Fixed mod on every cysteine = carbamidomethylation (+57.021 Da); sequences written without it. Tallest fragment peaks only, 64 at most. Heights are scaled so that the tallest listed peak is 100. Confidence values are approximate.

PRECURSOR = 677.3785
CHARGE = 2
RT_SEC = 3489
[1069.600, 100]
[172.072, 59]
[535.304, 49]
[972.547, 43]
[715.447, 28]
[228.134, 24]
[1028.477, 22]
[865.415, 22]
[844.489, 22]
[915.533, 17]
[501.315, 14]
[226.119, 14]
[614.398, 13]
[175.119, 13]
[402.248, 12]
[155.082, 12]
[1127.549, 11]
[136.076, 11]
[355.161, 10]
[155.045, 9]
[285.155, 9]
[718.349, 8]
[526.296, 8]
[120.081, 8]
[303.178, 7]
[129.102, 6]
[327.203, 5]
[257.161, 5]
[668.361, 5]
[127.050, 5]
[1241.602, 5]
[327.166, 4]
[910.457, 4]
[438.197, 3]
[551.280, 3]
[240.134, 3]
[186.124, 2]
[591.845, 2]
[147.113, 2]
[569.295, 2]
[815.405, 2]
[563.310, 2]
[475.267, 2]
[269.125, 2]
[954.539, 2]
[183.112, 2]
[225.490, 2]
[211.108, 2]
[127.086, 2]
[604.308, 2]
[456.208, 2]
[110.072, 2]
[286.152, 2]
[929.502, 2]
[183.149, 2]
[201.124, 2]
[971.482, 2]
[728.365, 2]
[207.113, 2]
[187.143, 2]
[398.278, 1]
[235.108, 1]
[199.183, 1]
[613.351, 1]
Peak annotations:
y1 +R: 175.119
y2 +Q: 303.178
y3 +V: 402.248
y4 +V: 501.315
y5 +L: 614.398
y6 +T: 715.447
y7 +E: 844.489
y8 +A: 915.533
y9 +G: 972.547
y10 +P: 1069.600
y10^2: 535.304
y11^2 +L: 591.845
b2 +GN: 172.072
b3 +L: 285.155
y2-NH3: 286.152
y9-H2O: 954.539
y10-H2O^2: 526.296
b2-NH3: 155.045
a3: 257.161
PG-CO internal: 127.086
PG internal: 155.082
PGA internal: 226.119
NL internal: 228.134
VVQ internal: 327.203
PGAE internal: 355.161
PGAET internal: 456.208
PGAETL internal: 569.295
Best hit: GNLPGAETLVVQR (prob. 99%)
Formula: C58H100N18O19 | Bond coverage: 11 of 12 | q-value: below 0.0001 | Source protein: Clathrin heavy chain (LOC101259922, A0A3Q7FM19) | Protein's organism: Solanum lycopersicum | Precursor neutral mass: 1352.742 Da | Residues the ladder does not order: G1-N2

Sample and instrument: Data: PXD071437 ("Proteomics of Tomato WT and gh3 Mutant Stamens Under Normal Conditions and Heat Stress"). The sample comes from Solanum lycopersicum. Conditions of this sample: strain: Micro-Tom; material: stamens from 10 mm floral buds. Digestion of the proteins employed trypsin. MS instrument: Q Exactive.